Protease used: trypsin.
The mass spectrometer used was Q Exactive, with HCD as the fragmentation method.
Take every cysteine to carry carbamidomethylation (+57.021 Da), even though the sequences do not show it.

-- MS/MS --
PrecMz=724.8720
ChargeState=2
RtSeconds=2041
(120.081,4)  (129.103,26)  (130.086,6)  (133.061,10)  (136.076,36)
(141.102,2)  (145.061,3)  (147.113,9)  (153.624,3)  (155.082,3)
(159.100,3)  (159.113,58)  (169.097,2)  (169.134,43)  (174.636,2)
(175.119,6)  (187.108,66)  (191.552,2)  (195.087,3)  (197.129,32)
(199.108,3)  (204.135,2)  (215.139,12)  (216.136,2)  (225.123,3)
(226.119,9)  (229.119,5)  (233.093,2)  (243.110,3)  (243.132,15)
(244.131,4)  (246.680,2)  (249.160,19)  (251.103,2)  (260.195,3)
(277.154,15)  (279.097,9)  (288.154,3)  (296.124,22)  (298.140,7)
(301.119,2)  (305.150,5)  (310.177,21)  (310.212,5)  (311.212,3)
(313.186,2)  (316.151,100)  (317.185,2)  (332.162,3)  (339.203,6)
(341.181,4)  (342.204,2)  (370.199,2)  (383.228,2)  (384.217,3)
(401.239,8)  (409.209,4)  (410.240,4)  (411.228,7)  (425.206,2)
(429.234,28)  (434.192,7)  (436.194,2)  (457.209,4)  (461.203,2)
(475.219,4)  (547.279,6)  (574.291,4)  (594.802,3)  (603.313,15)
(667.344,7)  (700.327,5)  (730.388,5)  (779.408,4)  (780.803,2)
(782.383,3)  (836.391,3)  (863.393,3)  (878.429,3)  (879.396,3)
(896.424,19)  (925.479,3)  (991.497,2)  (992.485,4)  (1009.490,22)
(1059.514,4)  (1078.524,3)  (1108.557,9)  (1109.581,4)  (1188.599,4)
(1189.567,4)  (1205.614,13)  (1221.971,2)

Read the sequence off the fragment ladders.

Taking the precursor at m/z 724.8720 with its charge of 2+, we get a neutral mass of 1447.729 Da.

The y ladder begins at 19.018 (water plus a proton) and is read from the C-terminus:
y1 147.113: +128.095 = K
y2 310.177: +163.064 = Y
y3 425.206: +115.029 = D
y5 667.344: +242.138 = a gap that may be E + L/I, or K + N (this step gives no order)
y6 782.383: +115.039 = D
y7 896.424: +114.041 = N
y8 1009.490: +113.066 = L/I
y9 1108.557: +99.067 = V
y10 1205.614: +97.057 = P
The last y ion falls 243.12 short of MH+, which corresponds to a gap that may be D + K, or R + S (this step gives no order)

b ladder as read from the N-terminus, with a proton (1.007) as the base:
b2 145.061: +144.054 = a gap that may be G + S (this step gives no order)
b3 244.131: +99.070 = V
b4 341.181: +97.050 = P

Together the steps give [144.054 Da]VPVLND[242.138 Da]DYK, with each open stretch written as its mass. L = Leu or Ile.

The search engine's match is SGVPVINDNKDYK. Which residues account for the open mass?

The gap of 144.054 is SG, calculated 144.053.
The gap of 242.138 is NK, calculated 242.138.
Total: 1447.731 Da calculated, 1447.729 Da from the precursor.

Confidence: 0.99
Matched peaks: y1-H2O at 129.103 | y1-NH3 at 130.086 | immonium Y at 136.076 | b2 at 145.061 | y1 at 147.113 | a3 at 216.136 | b3-H2O at 226.119 | b3 at 244.131 | y2 at 310.177 | internal-PVI at 310.212 | a4 at 313.186 | b4 at 341.181 | y3 at 425.206 | y10-NH3++ at 594.802 | y10++ at 603.313 | y5 at 667.344 | y6 at 782.383 | b9-H2O at 878.429 | y7-NH3 at 879.396 | y7 at 896.424 | y8-H2O at 991.497 | y8-NH3 at 992.485 | y8 at 1009.490 | y9 at 1108.557 | y10-NH3 at 1188.599 | y10 at 1205.614